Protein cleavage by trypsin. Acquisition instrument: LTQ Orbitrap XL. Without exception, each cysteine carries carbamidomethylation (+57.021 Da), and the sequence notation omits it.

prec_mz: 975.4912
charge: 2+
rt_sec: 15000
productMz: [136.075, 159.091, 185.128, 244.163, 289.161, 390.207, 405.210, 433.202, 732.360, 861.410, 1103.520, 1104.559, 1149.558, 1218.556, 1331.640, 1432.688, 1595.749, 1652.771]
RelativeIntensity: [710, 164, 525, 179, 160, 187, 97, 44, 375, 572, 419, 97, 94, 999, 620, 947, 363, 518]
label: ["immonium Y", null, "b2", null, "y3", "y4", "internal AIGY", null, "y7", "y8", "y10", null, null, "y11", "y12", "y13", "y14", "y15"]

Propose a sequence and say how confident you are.
1) LAIGYTLDELQ(+0.98)NDITGGR [98%]

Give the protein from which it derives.
Carbamoyl phosphate synthase large chain (carB, Q88DU6), residues 326 to 343.

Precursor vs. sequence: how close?
The m/z calculates to 975.4944, so the error is -3.2 ppm.

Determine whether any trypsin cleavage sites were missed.
No site was missed.

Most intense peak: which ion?
m/z 1218.556 is assigned as y11, that is, the last 11 residues (DELQNDITGGR), charge 1+.